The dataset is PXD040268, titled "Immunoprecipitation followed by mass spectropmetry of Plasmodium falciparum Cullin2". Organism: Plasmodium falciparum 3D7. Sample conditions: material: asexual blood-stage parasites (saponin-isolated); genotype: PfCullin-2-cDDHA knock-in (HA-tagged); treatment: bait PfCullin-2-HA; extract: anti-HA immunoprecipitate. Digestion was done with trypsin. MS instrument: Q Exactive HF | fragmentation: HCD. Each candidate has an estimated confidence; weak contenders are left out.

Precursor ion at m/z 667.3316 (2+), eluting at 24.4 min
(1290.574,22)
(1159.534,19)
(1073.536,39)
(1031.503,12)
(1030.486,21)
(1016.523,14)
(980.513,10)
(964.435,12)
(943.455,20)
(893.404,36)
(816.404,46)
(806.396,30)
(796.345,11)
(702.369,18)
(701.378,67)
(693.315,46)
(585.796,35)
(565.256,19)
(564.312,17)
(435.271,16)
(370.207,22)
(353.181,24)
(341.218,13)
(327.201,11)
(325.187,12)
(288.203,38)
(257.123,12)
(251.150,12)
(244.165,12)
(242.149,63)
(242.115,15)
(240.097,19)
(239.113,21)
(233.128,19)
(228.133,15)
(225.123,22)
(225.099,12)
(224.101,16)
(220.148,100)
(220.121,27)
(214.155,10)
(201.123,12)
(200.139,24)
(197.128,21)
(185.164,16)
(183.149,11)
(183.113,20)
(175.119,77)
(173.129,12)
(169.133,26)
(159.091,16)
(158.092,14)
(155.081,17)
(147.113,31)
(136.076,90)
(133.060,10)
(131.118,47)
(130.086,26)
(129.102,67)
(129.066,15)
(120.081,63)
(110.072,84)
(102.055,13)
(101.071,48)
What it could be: {"YPGSIN(deam)HEFLR": "99%"}
Chemical formula: C61H88N16O18; Precursor error: +1.8 ppm; Bond coverage: 9 of 10; Measured neutral mass: 1332.649 Da; Order taken from the database: S4-I5
Annotated peaks: 175.119 = y1+, 288.203 = y2+, 435.271 = y3+, 564.312 = y4+, 701.378 = y5+, 816.404 = y6+, 1016.523 = y8+, 1073.536 = y9+, 585.796 = y10++, 1159.534 = b10+, 158.092 = y1-NH3+, 233.128 = a2+, 224.101 = int. PGS-H2O, 242.115 = int. PGS, 102.055 = immonium E, 110.072 = immonium H, 120.081 = immonium F, 136.076 = immonium Y